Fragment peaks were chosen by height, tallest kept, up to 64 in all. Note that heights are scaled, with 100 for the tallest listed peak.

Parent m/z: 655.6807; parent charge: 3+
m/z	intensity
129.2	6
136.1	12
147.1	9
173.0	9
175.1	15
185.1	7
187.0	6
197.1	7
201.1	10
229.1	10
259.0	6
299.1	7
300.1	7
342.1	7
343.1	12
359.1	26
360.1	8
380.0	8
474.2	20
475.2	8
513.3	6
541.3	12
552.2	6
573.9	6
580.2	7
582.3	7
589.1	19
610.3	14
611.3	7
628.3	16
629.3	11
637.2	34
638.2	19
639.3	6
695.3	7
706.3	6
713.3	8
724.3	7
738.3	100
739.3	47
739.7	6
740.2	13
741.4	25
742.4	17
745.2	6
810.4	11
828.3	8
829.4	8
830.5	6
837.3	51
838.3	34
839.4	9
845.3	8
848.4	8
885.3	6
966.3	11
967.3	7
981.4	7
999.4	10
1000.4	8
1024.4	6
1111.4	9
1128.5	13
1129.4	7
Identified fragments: 175.1 y1; 359.1 y3; 474.2 y4; 637.2 y5; 738.3 y6; 837.3 y7; 966.3 y8; 299.1 b3; 541.3 b5; 628.3 b6; 741.4 b7; 828.3 b8; 999.4 b10; 1128.5 b11; 229.1 y2-NH3; 342.1 y3-NH3; 610.3 b6-H2O; 724.3 b7-NH3; 810.4 b8-H2O; 513.3 a5; 713.3 y13 2+ or a7; 136.1 imm. Y; 360.1 y3 M+1; 475.2 y4 M+1; 638.2 y5 M+1; 739.3 y6 M+1; 838.3 y7 M+1; 967.3 y8 M+1; 1000.4 b10 M+1; 1129.4 b11 M+1
Candidates, best first:
1. KGIEISISNGEVTYDLAR (confidence 0.99)
Share of listed intensity explained: 67%
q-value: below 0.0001
Species: Trichodesmium erythraeum
Measured neutral mass: 1964.020 Da
Stretches of unproven order: K1-I3, E4-I5, N9-G10, L16-A17

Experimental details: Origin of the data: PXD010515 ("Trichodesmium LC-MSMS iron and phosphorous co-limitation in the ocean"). Species sampled: Trichodesmium erythraeum IMS101. Recorded for this sample: strain: IMS101. Cleaved with trypsin. Instrument for these spectra: Orbitrap Fusion. Fragment tolerance: 0.5 m/z.